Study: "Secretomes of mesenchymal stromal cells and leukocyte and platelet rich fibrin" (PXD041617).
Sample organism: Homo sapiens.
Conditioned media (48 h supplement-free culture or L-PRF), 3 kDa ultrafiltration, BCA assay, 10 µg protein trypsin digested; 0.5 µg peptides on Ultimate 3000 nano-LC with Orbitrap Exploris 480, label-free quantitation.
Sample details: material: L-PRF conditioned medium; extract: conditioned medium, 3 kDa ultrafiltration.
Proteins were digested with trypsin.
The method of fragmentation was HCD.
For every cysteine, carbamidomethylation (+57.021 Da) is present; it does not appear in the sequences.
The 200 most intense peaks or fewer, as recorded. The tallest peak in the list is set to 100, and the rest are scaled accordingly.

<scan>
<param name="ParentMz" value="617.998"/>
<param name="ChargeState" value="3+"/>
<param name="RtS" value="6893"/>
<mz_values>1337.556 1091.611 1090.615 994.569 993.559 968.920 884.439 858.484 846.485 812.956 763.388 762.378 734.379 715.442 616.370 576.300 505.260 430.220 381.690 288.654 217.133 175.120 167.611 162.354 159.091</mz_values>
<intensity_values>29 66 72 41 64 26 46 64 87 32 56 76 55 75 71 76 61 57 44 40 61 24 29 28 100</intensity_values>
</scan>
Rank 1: [Carbamyl]-ARPHAWPFMVSLQLR, probability 0.90
Chemical formula: C85H130N26O19S; Intensity explained: 77%; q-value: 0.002; Organism: Homo sapiens; Measured neutral mass: 1850.972 Da
Peak identities:
159.09  immonium W
175.12  y1
288.65  b5(2+)
381.69  b6(2+)
430.22  b7(2+)
505.26  b4
576.30  b5
616.37  y5
715.44  y6
734.38  y12-NH3(2+)
762.38  b6
763.39  b6+i
846.49  y7
993.56  y8
994.57  y8+i
1090.62  y9
1091.61  y9+i